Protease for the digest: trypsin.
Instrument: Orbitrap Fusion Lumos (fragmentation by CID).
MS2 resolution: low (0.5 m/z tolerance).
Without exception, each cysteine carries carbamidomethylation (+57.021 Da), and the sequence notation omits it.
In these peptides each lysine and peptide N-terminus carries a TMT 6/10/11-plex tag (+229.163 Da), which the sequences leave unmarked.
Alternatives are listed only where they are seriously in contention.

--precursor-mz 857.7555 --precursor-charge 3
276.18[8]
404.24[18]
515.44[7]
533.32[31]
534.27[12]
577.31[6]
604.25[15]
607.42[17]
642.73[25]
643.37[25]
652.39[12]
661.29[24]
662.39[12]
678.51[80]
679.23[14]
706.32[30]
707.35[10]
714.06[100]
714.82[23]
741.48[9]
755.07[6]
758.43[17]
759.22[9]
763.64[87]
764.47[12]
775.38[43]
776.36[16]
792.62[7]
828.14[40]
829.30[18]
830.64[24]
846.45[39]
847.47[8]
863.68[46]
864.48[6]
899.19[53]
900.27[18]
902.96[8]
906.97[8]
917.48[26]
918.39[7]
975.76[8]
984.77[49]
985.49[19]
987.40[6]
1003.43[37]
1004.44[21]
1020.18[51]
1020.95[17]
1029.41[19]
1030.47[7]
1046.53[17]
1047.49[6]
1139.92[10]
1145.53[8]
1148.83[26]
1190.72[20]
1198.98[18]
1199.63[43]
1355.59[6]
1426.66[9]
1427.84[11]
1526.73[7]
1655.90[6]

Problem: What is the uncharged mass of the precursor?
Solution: 2570.245 Da, found by subtracting 1.00728 from the m/z and multiplying the difference by 3.

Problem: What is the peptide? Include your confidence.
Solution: M(+15.99)EAEPAEPLAAAVEAANGAEQTR
Assignment confidence: very high

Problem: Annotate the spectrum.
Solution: 276.18: y(2) | 404.24: y(3) | 533.32: y(4) | 534.27: y(4) iso1 | 577.31: b(3) | 604.25: y(5) | 607.42: b(9) 2+ | 643.37: y(6)-H2O | 661.29: y(6) | 662.39: y(6) iso1 | 678.51: b(11) 2+ | 706.32: b(4) | 707.35: b(4) iso1 | 714.06: b(12) 2+ | 758.43: y(7)-NH3 | 763.64: b(13) 2+ | 775.38: y(7) | 776.36: y(7) iso1 | 828.14: b(14) 2+ | 846.45: y(8) | 847.47: y(8) iso1 | 863.68: b(15) 2+ | 899.19: b(16) 2+ | 917.48: y(9) | 918.39: y(9) iso1 | 975.76: b(18)-H2O 2+ | 984.77: b(18) 2+ | 985.49: b(7)-H2O | 1003.43: b(7) | 1004.44: b(7) iso1 | 1020.18: b(19) 2+ | 1029.41: y(10)-NH3 | 1030.47: y(10)-NH3 iso1 | 1046.53: y(10) | 1047.49: y(10) iso1 | 1145.53: y(11) | 1148.83: b(21) 2+ | 1198.98: b(22) 2+ | 1355.59: b(11) | 1426.66: b(12)

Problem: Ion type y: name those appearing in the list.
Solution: y2, y3, y4, y5, y6, y7, y8, y9, y10 and y11.

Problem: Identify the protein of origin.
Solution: Smoothelin (SMTN, P53814), residues 545 to 567.